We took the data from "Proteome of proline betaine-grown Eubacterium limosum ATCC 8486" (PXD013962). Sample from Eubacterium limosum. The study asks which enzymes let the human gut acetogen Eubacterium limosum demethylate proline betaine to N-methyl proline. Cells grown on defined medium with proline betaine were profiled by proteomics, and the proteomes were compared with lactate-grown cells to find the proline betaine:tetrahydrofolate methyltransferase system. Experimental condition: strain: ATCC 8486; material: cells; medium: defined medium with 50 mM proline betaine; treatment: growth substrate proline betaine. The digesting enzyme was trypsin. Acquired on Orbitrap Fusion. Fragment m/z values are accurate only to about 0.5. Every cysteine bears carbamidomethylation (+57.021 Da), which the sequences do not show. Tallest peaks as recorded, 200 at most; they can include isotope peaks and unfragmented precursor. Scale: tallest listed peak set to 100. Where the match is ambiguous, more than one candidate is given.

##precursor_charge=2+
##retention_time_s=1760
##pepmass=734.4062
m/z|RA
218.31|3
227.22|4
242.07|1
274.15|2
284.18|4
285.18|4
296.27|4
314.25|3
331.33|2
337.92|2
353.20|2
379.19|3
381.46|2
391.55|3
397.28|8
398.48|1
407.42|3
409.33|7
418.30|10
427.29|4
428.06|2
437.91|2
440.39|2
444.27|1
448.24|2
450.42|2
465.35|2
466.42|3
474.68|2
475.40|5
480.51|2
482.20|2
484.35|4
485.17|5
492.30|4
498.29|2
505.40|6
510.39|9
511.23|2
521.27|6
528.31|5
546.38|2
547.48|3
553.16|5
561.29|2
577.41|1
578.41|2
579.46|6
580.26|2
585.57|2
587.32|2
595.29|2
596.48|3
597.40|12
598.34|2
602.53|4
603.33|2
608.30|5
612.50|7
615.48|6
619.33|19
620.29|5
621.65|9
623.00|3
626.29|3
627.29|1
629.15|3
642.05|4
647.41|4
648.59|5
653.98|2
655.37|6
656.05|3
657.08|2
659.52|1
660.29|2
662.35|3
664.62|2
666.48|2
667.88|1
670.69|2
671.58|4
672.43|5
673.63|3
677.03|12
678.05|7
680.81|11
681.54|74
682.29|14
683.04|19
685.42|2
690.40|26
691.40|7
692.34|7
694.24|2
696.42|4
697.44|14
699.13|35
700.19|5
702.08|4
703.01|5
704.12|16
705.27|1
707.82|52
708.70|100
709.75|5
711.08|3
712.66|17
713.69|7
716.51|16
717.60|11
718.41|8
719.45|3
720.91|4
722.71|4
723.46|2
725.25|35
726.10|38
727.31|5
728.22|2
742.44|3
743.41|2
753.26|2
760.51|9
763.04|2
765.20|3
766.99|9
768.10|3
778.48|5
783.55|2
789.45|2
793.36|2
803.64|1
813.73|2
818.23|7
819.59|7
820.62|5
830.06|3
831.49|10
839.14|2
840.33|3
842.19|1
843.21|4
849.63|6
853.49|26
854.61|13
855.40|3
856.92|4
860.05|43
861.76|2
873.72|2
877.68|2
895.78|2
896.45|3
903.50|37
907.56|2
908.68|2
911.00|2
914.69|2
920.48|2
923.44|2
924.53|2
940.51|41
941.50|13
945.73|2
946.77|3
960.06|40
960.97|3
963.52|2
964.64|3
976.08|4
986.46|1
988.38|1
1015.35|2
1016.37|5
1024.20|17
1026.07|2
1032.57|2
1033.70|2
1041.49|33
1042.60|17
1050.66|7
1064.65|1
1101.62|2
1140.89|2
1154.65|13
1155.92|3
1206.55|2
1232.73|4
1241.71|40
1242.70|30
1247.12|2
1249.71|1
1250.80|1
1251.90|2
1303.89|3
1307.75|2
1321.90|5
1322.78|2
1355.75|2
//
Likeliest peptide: IISLTSYANSSLAK
Probability correct: 0.99
Alternatives: none close
Formula: C65H110N16O22; Error: -0.1 ppm; Intensity explained: 31%; Precursor neutral mass: 1466.798 Da; Residues the ladder does not order: A13-K14
Peak annotations: y9 at 940.51, y12 at 1241.71, precursor-H2O++ at 725.25, y10 at 1041.49, y12 isotope at 1242.70, y7 at 690.40, y8 at 853.49, y6 at 619.33, y10 isotope at 1042.60, y11 at 1154.65, y9 isotope at 941.50, y8 isotope at 854.61, b6-H2O at 597.40, b8-H2O at 831.49, y4 at 418.30, b7-H2O at 760.51, b5-H2O at 510.39, y12++ at 621.65, y7 isotope at 691.40, b10 at 1050.66, b4-H2O at 409.33, y5 at 505.40, b6 at 615.48, y7-H2O at 672.43, b7 at 778.48, y6 isotope at 620.29, b5 at 528.31, b3-H2O at 296.27, b2 at 227.22, b12-H2O at 1232.73, b4 at 427.29, y2 at 218.31, y3 at 331.33, b6-H2O isotope at 598.34, b5-H2O isotope at 511.23